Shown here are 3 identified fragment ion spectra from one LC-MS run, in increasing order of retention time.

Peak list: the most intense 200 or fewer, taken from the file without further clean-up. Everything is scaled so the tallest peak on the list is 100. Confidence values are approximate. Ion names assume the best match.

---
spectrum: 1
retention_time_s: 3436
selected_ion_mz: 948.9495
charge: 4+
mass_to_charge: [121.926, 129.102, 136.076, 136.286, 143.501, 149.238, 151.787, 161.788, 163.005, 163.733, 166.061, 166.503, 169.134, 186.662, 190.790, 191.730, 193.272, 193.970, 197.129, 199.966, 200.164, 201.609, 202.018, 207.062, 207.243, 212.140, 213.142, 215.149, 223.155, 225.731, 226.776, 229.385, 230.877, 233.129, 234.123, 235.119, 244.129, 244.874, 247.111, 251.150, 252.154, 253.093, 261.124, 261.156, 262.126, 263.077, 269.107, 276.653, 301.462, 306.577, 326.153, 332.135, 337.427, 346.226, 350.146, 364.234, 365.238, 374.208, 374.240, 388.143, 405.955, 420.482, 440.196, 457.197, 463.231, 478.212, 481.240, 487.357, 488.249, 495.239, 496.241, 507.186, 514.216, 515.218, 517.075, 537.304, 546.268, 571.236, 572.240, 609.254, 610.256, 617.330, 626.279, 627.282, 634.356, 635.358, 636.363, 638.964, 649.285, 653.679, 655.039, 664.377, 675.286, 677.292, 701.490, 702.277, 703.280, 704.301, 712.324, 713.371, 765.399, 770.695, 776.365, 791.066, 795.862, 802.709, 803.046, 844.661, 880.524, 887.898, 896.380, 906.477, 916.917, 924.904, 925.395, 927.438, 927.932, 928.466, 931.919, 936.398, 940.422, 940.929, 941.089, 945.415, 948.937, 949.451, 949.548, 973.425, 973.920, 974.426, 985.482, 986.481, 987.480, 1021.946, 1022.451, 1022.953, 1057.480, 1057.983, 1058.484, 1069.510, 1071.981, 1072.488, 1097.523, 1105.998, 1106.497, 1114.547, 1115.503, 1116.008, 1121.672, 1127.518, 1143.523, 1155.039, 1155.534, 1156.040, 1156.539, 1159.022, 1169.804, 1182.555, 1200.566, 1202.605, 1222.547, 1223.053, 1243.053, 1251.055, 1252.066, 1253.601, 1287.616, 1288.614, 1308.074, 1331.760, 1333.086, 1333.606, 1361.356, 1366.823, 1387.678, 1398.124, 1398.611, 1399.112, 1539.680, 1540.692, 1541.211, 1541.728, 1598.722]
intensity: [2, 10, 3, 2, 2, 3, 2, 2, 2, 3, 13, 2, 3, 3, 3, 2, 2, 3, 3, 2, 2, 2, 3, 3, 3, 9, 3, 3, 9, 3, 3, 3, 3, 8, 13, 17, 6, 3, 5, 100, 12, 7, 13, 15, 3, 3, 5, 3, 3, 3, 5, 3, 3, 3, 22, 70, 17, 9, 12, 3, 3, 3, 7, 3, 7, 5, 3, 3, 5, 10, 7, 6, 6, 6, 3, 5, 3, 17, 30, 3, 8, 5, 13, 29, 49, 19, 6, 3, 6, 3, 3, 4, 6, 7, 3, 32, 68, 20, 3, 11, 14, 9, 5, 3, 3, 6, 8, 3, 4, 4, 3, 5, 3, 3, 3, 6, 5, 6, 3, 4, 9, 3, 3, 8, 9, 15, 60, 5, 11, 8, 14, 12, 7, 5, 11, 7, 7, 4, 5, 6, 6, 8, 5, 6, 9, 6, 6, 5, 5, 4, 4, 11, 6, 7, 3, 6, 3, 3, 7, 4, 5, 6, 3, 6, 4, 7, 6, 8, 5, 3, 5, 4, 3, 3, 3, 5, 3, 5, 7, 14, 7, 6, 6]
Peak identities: 261.16: y2 +NK, 374.24: y3 +L, 537.30: y4 +Y, 634.36: y5 +P, 765.40: y6 +M, 928.47: y7 +Y, 985.48: y8 +G, 1200.57: y10 +SQ, 1287.62: y11 +S, 1143.52: y30(3+), 251.15: b2 +LH, 364.23: b3 +I, 713.37: b6 +PHD, 1155.04: b20(2+), 802.71: b21(3+) +P, 129.10: y1-H2O, 244.13: y2-NH3, 617.33: y5-NH3, 1182.56: y10-H2O, 1398.12: y24-NH3(2+), 346.23: b3-H2O, 223.16: a2, 350.15: internal-PHD, 374.21: internal-PYL, 463.23: internal-IPHD, 488.25: internal-PYLN, 546.27: internal-PHDPV, 136.08: imm(Y), 252.15: b2 isotope, 365.24: b3 isotope, 635.36: y5 isotope, 636.36: y5 2nd isotope, 803.05: b21(3+) isotope, 986.48: y8 isotope, 987.48: y8 2nd isotope, 1155.53: b20(2+) isotope, 1156.04: b20(2+) 2nd isotope, 1156.54: b20(2+) 3rd isotope, 1288.61: y11 isotope
Peptide matches:
#1 LHIPHDPVALEEHFRDDDDGPVSSQGYMPYLNK isolated at M+1, probability 0.90

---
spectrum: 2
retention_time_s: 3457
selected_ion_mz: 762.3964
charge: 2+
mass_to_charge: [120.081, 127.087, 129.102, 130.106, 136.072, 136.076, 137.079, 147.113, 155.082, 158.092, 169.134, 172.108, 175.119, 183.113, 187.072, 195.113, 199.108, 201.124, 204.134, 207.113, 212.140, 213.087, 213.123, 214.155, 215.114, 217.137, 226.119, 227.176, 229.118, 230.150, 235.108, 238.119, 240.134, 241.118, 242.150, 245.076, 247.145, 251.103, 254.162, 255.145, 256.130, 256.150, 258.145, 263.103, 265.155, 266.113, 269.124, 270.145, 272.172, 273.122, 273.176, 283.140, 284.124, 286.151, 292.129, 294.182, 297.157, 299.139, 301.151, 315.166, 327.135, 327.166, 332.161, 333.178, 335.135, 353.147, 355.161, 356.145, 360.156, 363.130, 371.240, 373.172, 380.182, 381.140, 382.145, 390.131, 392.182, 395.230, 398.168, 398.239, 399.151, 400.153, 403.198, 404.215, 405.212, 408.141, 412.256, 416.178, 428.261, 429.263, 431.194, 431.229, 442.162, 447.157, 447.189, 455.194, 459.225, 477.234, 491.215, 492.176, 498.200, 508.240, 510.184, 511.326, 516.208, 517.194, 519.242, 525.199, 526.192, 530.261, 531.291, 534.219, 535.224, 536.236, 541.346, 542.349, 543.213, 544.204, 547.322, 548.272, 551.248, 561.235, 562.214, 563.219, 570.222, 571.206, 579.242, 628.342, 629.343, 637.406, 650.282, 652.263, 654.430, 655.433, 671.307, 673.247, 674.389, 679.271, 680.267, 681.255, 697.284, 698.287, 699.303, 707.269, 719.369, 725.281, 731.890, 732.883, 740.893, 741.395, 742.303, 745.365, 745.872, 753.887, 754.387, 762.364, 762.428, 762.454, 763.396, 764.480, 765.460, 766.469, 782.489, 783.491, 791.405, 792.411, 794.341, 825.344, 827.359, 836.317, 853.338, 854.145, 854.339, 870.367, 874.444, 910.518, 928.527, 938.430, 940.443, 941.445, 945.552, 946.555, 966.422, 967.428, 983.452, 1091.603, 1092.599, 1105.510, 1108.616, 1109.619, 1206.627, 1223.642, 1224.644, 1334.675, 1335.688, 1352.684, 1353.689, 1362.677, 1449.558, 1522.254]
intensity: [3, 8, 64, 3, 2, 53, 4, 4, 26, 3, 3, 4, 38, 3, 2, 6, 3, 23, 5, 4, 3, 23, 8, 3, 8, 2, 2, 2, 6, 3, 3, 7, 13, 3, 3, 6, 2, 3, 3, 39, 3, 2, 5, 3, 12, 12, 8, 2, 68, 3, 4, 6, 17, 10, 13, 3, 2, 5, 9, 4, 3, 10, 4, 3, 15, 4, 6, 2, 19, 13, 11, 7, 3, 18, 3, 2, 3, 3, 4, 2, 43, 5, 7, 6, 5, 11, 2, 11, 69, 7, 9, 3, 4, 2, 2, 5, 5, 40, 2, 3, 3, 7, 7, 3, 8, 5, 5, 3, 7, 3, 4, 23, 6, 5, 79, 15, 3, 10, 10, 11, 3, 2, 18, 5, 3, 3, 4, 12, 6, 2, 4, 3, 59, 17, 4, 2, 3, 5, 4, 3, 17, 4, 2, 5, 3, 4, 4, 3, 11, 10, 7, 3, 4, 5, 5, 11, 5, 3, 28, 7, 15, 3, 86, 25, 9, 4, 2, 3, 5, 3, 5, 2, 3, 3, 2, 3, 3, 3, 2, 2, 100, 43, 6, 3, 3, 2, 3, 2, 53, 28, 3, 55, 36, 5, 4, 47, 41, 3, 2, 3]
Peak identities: 175.12: y1 +R, 272.17: y2 +P, 371.24: y3 +V, 428.26: y4 +G, 541.35: y5 +L, 654.43: y6 +I, 782.49: y7 +Q, 945.55: y8 +Y, 1108.62: y9 +Y, 1223.64: y10 +D, 1352.68: y11 +E, 172.11: b1 +[Carbamyl]-K, 301.15: b2 +E, 416.18: b3 +D, 579.24: b4 +Y, 742.30: b5 +Y, 870.37: b6 +Q, 983.45: b7 +I, 158.09: y1-NH3, 254.16: y2-H2O, 255.15: y2-NH3, 637.41: y6-NH3, 765.46: y7-NH3, 928.53: y8-NH3, 1334.68: y11-H2O, 283.14: b2-H2O, 284.12: b2-NH3, 398.17: b3-H2O, 399.15: b3-NH3, 561.24: b4-H2O, 562.21: b4-NH3, 725.28: b5-NH3, 853.34: b6-NH3, 966.42: b7-NH3, 551.25: a4, 753.89: precursor-NH3(2+), 214.16: internal-QI-CO, 227.18: internal-IL, 242.15: internal-QI, 245.08: internal-ED, 292.13: internal-YQ, 299.14: internal-YY-CO, 327.14: internal-YY, 390.13: internal-EDY-H2O, 405.21: internal-YQI, 408.14: internal-EDY, 412.26: internal-QILG, 442.16: internal-DYY, 455.19: internal-YYQ, 570.22: internal-DYYQ, 571.21: internal-EDYY, 136.08: imm(Y), 137.08: imm(Y) isotope, 256.15: y2-NH3 isotope, 273.18: y2 isotope, 400.15: b3-NH3 isotope, 429.26: y4 isotope, 542.35: y5 isotope, 563.22: b4-NH3 isotope, 655.43: y6 isotope, 754.39: precursor-NH3(2+) isotope, 766.47: y7-NH3 isotope, 783.49: y7 isotope, 854.34: b6-NH3 isotope, 946.56: y8 isotope, 967.43: b7-NH3 isotope, 1109.62: y9 isotope, 1224.64: y10 isotope, 1335.69: y11-H2O isotope, 1353.69: y11 isotope
Peptide matches:
#1 [Carbamyl]-KEDYYQILGVPR, probability 0.99

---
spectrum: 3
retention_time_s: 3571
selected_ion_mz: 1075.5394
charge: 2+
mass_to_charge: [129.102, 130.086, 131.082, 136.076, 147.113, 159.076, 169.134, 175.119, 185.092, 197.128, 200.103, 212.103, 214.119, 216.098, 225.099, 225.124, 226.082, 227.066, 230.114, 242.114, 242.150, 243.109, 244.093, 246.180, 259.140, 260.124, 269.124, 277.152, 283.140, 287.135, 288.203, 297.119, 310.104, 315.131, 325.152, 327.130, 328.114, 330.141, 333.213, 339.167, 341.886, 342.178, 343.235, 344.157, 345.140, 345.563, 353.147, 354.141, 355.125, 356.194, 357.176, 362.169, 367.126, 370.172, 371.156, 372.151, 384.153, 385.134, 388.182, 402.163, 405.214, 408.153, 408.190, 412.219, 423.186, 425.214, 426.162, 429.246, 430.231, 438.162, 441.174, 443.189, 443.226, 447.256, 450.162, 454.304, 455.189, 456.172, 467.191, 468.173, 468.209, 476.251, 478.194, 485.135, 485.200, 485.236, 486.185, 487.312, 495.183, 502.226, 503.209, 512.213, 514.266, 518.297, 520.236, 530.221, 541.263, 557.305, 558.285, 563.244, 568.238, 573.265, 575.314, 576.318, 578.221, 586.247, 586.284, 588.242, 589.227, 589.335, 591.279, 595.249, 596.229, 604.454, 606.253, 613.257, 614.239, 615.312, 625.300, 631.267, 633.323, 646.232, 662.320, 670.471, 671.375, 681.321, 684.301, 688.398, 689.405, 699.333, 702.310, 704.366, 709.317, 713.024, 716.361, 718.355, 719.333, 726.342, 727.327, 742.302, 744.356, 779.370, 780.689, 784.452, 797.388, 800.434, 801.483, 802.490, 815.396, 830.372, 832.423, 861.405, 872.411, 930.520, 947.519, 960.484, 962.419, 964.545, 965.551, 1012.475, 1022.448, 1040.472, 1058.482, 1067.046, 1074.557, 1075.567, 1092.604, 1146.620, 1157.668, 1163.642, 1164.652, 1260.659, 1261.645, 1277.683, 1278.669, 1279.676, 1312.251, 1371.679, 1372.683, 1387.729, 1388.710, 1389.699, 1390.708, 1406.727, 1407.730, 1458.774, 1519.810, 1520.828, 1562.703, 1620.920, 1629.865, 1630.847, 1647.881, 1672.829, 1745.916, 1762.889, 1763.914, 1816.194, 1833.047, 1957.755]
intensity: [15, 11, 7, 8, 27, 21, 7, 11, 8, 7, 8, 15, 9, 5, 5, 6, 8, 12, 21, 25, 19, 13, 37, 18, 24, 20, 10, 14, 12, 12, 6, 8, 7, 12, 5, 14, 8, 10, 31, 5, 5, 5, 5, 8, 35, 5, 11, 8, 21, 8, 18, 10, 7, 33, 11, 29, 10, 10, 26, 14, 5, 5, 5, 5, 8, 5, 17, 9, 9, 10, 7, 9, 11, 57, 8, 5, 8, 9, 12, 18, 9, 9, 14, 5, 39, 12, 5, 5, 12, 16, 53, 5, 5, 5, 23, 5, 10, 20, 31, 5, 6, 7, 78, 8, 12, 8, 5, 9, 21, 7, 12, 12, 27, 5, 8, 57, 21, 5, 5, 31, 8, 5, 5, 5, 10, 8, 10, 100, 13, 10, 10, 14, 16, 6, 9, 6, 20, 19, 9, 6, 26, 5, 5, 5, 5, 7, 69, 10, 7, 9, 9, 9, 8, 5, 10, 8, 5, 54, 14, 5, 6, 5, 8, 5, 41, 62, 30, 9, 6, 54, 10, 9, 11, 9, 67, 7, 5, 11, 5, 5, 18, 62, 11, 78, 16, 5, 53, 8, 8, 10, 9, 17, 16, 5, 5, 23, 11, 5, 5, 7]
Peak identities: 147.11: y1 +K, 246.18: y2 +V, 333.21: y3 +S, 447.26: y4 +N, 575.31: y5 +Q, 688.40: y6 +L, 801.48: y7 +L, 964.55: y8 +Y, 1092.60: y9 +Q, 1163.64: y10 +A, 1278.67: y11 +N[Deamidated], 1406.73: y12 +Q, 1519.81: y13 +I, 1647.88: y14 +Q, 1762.89: y15 +D, 159.08: b2 +TG, 260.12: b3 +T, 388.18: b4 +Q, 503.21: b5 +D, 631.27: b6 +Q, 744.36: b7 +I, 872.41: b8 +Q, 1058.48: b10 +N[Deamidated]A, 129.10: y1-H2O, 130.09: y1-NH3, 429.25: y4-H2O, 430.23: y4-NH3, 557.31: y5-H2O, 558.29: y5-NH3, 671.38: y6-NH3, 784.45: y7-NH3, 947.52: y8-NH3, 1146.62: y10-NH3, 1260.66: y11-H2O, 1261.65: y11-NH3, 1388.71: y12-H2O, 1389.70: y12-NH3, 1629.87: y14-H2O, 1630.85: y14-NH3, 242.11: b3-H2O, 370.17: b4-H2O, 371.16: b4-NH3, 485.20: b5-H2O, 486.19: b5-NH3, 613.26: b6-H2O, 614.24: b6-NH3, 726.34: b7-H2O, 727.33: b7-NH3, 1040.47: b10-H2O, 131.08: a2, 716.36: a7, 200.10: internal-AQ, 212.10: internal-TQ-H2O, 216.10: internal-QD-CO, 230.11: internal-TQ, 242.15: internal-QI, 243.11: internal-QN, 244.09: internal-QD, 269.12: internal-GTQ-H2O, 277.15: internal-YL, 287.14: internal-GTQ, 315.13: internal-QN[Deamidated]A, 327.13: internal-TQD-H2O, 330.14: internal-QNS, 345.14: internal-TQD, 356.19: internal-LQN, 357.18: internal-DQI, 372.15: internal-QDQ, 402.16: internal-GTQD, 405.21: internal-QYL, 443.19: internal-QN[Deamidated]AQ, 443.23: internal-LQNS, 476.25: internal-AQYL, 478.19: internal-N[Deamidated]AQY, 485.24: internal-QDQI, 518.30: internal-QYLL, 136.08: imm(Y), 576.32: y5 isotope, 689.41: y6 isotope, 802.49: y7 isotope, 965.55: y8 isotope, 1164.65: y10 isotope, 1279.68: y11 isotope, 1390.71: y12-NH3 isotope, 1407.73: y12 isotope
Peptide matches:
#1 TGTQDQIQN[Deamidated]AQYLLQNSVK, probability 0.98

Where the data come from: Species: Homo sapiens. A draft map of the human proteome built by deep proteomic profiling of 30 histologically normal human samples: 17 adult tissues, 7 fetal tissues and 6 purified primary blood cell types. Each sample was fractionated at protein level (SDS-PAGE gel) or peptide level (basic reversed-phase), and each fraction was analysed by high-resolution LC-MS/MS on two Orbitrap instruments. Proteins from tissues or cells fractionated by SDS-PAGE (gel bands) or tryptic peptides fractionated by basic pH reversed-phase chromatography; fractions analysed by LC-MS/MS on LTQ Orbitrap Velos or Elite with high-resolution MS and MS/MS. The sample: clinical group: histologically normal; time: adult; material: CD4+ T cells; extract: basic reversed-phase peptide fractionation; method: basic reversed-phase fractionation, LTQ Orbitrap Elite; fraction: 12. Acquired with HCD fragmentation.